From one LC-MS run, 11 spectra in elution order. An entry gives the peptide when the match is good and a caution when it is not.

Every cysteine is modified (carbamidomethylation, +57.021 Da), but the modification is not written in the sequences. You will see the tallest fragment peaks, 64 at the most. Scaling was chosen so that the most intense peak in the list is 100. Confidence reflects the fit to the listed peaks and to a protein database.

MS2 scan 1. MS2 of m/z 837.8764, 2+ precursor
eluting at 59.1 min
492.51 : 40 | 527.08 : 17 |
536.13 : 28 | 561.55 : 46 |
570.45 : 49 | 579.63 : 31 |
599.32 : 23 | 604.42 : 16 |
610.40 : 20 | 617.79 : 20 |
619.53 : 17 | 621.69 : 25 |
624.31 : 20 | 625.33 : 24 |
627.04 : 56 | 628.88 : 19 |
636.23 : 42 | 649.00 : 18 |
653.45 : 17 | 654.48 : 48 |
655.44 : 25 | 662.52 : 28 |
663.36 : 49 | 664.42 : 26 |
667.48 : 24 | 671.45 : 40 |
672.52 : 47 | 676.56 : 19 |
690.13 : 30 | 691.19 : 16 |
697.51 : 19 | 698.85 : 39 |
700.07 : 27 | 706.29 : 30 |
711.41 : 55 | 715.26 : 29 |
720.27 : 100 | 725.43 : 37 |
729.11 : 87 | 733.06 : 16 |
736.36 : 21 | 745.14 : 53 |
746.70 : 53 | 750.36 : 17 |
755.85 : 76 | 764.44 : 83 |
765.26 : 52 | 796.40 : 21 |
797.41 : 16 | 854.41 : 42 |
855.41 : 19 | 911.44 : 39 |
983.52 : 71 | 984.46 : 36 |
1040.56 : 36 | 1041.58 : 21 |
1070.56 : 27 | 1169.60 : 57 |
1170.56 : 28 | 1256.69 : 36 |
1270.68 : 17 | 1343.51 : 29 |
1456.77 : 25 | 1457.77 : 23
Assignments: 764.44 (y7), 745.14 (y13^2+), 667.48 (b6), 796.40 (b7), 911.44 (b8), 1040.56 (b9), 1169.60 (b10), 1256.69 (b11), 628.88 (b11^2+), 1343.51 (b12), 672.52 (b12^2+), 1456.77 (b13), 729.11 (b13^2+), 765.26 (y7 13C), 1041.58 (b9 13C), 1170.56 (b10 13C), 1457.77 (b13 13C)
Peptide call: GEPINREDEESSLAE
Confidence: 0.99
Formula: C67H107N19O31
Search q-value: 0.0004

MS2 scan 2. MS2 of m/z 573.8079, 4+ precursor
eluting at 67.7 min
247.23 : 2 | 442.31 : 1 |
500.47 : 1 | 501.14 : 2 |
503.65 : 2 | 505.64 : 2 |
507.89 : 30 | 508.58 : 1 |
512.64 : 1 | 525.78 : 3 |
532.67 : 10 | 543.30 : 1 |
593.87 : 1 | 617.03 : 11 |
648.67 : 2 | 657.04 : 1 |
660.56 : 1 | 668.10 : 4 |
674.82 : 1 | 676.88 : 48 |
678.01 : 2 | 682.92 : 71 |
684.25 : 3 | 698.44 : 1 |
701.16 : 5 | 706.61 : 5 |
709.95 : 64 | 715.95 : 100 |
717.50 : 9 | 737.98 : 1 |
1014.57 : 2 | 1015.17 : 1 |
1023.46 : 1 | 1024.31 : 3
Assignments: 247.23 (y2), 717.50 (b12^2+), 507.89 (b13^3+), 682.92 (b18^3+), 715.95 (b19^3+), 617.03 (y11-H2O^2+ or b16^3+)
Peptide call: AIQKVFARQIYDSRGNPTVE
Confidence: 0.90
Formula: C101H162N30O31
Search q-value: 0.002

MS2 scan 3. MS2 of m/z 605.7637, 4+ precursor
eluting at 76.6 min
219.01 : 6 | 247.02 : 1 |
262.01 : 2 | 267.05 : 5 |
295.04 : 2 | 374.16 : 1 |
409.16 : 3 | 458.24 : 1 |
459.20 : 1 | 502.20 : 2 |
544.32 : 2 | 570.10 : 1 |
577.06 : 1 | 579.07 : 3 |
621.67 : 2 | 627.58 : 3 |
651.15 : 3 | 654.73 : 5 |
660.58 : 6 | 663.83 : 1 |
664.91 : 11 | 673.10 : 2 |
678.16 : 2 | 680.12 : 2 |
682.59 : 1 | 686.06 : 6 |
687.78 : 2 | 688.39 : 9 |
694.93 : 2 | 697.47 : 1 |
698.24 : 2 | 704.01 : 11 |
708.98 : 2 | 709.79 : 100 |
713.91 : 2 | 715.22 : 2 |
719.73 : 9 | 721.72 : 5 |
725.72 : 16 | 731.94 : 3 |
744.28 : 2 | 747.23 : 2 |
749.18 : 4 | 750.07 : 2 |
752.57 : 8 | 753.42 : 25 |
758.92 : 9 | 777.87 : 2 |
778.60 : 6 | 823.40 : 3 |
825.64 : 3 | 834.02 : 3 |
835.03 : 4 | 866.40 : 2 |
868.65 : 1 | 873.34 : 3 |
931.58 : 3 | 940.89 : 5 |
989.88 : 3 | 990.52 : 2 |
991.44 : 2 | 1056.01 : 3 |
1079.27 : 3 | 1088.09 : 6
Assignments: 502.20 (y9^2+), 753.42 (y19^3+), 823.40 (b6), 709.79 (b11^2+), 725.72 (b18^3+), 752.57 (b19-H2O^3+), 267.05 (a2), 719.73 (b18-H2O^3+ or b18-NH3^3+)
Peptide call: YMAYM[Oxidation]FKYDSTHGRFDGSVE
Confidence: 0.75
Also possible: YM[Oxidation]AYMFKYDSTHGRFDGSVE (prob. 0.10)
The peaks do not settle the modification site.

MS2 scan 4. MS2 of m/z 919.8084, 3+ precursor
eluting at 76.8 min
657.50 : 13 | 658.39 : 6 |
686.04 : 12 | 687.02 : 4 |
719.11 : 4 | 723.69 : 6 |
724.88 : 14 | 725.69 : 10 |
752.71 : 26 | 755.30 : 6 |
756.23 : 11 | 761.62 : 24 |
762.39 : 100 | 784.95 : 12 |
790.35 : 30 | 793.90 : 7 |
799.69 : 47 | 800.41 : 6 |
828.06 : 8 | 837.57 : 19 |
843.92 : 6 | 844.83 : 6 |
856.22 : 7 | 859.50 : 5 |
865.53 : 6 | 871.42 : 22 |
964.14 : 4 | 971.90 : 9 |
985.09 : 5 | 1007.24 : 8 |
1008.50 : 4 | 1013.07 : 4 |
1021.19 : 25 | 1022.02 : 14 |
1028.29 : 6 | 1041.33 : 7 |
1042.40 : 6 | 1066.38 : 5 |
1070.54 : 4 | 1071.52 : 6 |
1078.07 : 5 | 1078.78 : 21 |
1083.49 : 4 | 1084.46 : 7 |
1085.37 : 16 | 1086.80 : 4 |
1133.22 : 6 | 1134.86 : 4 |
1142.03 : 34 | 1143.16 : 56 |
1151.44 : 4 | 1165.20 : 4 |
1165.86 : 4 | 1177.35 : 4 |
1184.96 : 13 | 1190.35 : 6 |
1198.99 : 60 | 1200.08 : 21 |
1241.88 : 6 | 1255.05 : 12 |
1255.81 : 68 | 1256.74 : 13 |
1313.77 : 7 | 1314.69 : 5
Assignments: 1071.52 (y9), 1165.20 (y24^2+), 1070.54 (b11), 657.50 (b14^2+), 971.90 (b21^2+), 1078.07 (b23^2+), 1142.03 (b24^2+), 1198.99 (b25^2+), 799.69 (b25^3+), 1255.05 (b26^2+), 1021.19 (b22^2+ or y21-H2O^2+)
Peptide call: LDSIAKARGASAGDSGGGDRVVNQLLTE
Confidence: 0.90
Formula: C113H193N37O43
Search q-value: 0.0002

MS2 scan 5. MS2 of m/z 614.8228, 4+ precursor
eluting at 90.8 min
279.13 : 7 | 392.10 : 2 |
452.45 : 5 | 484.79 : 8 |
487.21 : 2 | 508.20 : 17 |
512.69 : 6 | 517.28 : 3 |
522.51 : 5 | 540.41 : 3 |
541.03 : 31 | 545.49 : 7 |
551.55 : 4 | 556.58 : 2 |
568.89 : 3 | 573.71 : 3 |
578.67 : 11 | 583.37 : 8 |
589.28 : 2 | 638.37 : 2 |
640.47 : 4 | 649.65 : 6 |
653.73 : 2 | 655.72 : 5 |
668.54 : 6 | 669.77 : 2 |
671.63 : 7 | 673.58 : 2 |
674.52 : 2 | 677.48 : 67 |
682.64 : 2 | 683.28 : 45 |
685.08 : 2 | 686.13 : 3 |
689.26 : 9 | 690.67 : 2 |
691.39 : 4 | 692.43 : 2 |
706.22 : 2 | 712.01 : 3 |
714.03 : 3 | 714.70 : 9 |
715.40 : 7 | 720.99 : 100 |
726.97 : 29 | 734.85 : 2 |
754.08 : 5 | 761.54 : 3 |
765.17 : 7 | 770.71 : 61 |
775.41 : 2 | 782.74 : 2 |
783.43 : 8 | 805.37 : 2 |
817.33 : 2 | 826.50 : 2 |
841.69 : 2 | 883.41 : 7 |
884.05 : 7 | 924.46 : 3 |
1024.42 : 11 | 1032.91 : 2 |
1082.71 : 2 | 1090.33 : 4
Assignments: 279.13 (y2), 392.10 (y3), 691.39 (y6), 677.48 (b11^2+), 783.43 (b13^2+), 826.50 (b14^2+), 689.26 (b18^3+), 770.71 (y20^3+ or b20^3+), 1024.42 (b18-H2O^2+ or b18-NH3^2+), 692.43 (y6 13C)
Peptide call: M[Oxidation]SKHVERPIIFPISNPTTLME
Confidence: 0.98
Formula: C109H178N28O32S2
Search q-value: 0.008

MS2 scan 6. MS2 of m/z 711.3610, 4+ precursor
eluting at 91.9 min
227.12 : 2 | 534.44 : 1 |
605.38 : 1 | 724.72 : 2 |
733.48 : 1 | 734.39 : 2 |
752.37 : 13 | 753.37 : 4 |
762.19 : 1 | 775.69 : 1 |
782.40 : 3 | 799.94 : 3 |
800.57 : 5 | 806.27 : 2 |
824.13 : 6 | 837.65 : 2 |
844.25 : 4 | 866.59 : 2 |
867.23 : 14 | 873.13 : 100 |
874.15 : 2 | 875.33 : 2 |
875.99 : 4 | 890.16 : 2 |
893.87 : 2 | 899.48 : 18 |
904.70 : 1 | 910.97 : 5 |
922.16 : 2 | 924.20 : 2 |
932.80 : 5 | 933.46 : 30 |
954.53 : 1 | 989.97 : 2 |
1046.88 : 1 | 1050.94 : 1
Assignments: 752.37 (y7), 867.23 (y8), 782.40 (y21^3+), 873.13 (y24^3+), 899.48 (b25^3+), 753.37 (y7 13C)
Peptide call: LISNASDALDKIRYQSLSDPHALDAE
Confidence: 0.90
Formula: C122H196N34O44
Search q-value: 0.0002

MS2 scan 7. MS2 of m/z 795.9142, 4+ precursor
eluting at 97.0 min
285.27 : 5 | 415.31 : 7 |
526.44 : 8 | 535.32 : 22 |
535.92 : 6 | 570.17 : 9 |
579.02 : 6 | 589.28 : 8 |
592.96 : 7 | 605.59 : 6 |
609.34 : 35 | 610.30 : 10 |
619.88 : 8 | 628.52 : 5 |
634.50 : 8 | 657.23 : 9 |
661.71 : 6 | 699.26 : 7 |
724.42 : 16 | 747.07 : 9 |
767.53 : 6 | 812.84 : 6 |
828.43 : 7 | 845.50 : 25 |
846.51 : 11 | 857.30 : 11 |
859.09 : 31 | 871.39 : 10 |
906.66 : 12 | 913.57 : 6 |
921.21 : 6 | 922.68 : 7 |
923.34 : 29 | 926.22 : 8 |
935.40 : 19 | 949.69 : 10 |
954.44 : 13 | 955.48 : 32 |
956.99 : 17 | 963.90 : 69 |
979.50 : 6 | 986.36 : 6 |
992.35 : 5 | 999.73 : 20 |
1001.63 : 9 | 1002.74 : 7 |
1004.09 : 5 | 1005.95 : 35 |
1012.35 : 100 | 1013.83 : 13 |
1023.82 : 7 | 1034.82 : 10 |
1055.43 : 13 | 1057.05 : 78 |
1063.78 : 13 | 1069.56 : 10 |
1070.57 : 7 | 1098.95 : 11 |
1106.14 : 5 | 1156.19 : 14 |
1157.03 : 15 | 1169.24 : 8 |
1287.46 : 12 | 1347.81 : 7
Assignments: 415.31 (y4), 699.26 (y6), 857.30 (y8), 1069.56 (y10), 535.32 (y10^2+), 592.96 (y11^2+), 935.40 (y18^2+), 963.90 (y19^2+), 1063.78 (y21^2+), 747.07 (y22^3+), 845.50 (b8), 1055.43 (b10), 579.02 (b11^2+), 628.52 (b12^2+), 657.23 (b13^2+), 955.48 (b19^2+), 1057.05 (b21^2+), 954.44 (y19-H2O^2+ or y9-H2O), 846.51 (b8 13C), 1070.57 (y10 13C)
Peptide call: KAAQTVFVPLTVGGGIRDVSDPDGTFHPAVE
Confidence: 0.99
Formula: C142H222N38O45
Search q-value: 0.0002

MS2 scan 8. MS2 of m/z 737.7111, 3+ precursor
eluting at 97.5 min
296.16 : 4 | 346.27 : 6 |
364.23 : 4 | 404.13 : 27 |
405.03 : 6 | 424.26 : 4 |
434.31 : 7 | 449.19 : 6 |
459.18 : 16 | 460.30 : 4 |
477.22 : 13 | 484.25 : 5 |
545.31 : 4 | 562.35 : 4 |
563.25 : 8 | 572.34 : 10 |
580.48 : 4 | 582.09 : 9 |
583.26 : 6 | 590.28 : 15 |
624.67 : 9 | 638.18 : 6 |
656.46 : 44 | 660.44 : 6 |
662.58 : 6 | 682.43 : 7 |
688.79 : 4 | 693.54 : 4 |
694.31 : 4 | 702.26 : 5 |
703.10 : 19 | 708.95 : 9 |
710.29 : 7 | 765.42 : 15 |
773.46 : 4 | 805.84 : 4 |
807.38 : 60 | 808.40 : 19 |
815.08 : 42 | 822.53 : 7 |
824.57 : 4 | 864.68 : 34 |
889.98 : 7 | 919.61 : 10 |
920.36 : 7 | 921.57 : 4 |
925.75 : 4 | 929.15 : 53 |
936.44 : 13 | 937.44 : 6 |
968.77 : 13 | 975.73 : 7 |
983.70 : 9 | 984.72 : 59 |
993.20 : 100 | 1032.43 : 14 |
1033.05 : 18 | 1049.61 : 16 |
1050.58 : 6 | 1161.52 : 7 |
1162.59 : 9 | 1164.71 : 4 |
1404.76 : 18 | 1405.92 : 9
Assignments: 434.31 (y4), 563.25 (y5), 710.29 (y6), 807.38 (y7), 404.13 (y7^2+), 936.44 (y8), 708.95 (y12^2+), 765.42 (y13^2+), 815.08 (y14^2+), 864.68 (y15^2+), 929.15 (y16^2+), 993.20 (y17^2+), 484.25 (b4), 682.43 (b6), 1162.59 (b10), 582.09 (b10^2+), 1404.76 (b12), 703.10 (b12^2+), 968.77 (b17^2+), 545.31 (y5-H2O), 1032.43 (b18^2+ or y9-NH3), 1049.61 (y9 or y18^2+), 808.40 (y7 13C), 937.44 (y8 13C), 1405.92 (b12 13C)
Peptide call: LLQEVVIDHDLEPFEASKE
Confidence: 0.99
Formula: C99H155N23O34
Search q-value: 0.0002

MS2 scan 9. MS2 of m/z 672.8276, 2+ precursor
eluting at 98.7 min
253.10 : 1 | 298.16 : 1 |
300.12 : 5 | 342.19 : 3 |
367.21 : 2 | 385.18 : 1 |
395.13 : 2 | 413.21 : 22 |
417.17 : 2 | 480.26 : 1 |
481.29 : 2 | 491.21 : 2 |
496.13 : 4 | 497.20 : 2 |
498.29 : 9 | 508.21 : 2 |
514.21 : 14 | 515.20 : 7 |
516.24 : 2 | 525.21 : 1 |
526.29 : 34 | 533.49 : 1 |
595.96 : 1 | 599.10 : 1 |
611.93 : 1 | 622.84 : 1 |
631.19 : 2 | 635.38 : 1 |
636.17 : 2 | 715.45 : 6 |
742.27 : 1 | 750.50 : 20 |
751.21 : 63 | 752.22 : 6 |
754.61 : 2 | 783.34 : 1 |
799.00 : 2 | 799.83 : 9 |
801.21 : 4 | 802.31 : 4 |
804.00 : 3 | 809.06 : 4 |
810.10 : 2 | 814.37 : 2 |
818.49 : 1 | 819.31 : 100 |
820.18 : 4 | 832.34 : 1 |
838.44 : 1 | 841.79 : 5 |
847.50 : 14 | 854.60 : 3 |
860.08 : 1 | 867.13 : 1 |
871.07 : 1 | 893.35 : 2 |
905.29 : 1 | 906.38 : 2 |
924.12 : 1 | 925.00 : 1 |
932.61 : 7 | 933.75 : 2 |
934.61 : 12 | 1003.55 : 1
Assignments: 491.21 (y4), 819.31 (y7), 342.19 (b3), 413.21 (b4), 526.29 (b5), 801.21 (y7-H2O), 802.31 (y7-NH3), 508.21 (b5-H2O), 498.29 (a5), 820.18 (y7 13C)
Peptide call: IDIALPCATQNE
Confidence: 0.90
Formula: C56H93N15O21S
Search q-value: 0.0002

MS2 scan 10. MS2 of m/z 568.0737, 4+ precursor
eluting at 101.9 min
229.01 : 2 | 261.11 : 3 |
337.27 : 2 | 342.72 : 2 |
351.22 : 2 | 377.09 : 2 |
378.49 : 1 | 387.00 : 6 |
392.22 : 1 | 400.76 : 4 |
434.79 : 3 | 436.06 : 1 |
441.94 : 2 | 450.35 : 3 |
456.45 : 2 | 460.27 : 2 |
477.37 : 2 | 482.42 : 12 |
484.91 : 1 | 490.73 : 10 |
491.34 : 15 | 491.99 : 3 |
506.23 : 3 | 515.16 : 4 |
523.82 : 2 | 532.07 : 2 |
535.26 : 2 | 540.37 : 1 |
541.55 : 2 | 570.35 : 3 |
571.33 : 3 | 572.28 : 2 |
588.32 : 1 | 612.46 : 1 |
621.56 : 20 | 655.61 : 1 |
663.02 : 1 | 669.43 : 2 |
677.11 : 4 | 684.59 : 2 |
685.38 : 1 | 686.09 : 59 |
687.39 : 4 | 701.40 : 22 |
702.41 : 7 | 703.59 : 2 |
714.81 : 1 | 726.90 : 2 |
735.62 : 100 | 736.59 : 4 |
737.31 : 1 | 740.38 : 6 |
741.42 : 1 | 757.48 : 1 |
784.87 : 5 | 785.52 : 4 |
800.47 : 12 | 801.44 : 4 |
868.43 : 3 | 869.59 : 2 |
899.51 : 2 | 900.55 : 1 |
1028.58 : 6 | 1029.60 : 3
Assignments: 261.11 (y2), 621.56 (y10^2+), 686.09 (y11^2+), 735.62 (y12^2+), 490.73 (y12^3+), 784.87 (y13^2+), 701.40 (b6), 800.47 (b7), 400.76 (b7^2+), 450.35 (b8^2+), 1028.58 (b9), 702.41 (b6 13C), 801.44 (b7 13C), 1029.60 (b9 13C)
Peptide call: KTILNMVVEIPRWTQAKLE
Confidence: 0.99
Formula: C103H173N27O28S
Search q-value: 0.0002

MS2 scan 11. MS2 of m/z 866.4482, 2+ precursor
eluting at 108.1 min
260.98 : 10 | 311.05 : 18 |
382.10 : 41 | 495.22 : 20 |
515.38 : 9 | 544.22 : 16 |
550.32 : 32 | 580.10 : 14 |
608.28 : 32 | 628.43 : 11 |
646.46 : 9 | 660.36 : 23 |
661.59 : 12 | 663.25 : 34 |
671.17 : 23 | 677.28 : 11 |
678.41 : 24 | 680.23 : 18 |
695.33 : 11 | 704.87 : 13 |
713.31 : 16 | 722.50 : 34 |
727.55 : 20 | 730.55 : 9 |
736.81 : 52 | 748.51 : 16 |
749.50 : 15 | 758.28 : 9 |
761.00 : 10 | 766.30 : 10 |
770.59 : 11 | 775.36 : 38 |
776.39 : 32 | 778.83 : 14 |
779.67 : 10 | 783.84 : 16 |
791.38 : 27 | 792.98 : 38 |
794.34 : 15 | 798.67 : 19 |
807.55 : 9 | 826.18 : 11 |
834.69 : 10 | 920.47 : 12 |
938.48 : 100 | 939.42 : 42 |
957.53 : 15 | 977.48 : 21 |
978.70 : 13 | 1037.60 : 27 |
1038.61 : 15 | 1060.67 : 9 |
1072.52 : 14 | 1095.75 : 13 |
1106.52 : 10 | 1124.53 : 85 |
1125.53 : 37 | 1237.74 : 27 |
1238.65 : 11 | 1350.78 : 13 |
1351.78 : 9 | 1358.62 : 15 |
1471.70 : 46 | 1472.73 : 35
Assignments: 260.98 (y2), 660.36 (y6), 775.36 (y7), 938.48 (y8), 1037.60 (y9), 1124.53 (y10), 1237.74 (y11), 1350.78 (y12), 311.05 (b2), 382.10 (b3), 495.22 (b4), 608.28 (b5), 695.33 (b6), 794.34 (b7), 957.53 (b8), 1072.52 (b9), 1358.62 (b12), 1471.70 (b13), 736.81 (b13^2+), 920.47 (y8-H2O), 1106.52 (y10-H2O), 677.28 (b6-H2O), 792.98 (y14^2+ or b14^2+), 939.42 (y8 13C), 1038.61 (y9 13C), 1125.53 (y10 13C), 1238.65 (y11 13C), 1351.78 (y12 13C), 1472.73 (b13 13C)
Peptide call: M[Oxidation]YALLSVYDKTGLLE
Confidence: 0.99
Formula: C79H126N16O25S
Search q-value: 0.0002

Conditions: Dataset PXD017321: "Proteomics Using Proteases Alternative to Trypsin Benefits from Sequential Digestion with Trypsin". In terms of species, the sample is from Schizosaccharomyces pombe OY26. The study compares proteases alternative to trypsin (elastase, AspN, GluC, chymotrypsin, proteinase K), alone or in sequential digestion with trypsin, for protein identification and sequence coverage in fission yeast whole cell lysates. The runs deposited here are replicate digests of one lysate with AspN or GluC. The sample: strain: oy26; material: whole cell lysate; extract: in-gel digest with GluC. Proteins were digested with Glu-C. The spectra come from LTQ Orbitrap Elite, and fragmentation was by CID. Fragment masses are of low resolution, good to about 0.5 m/z.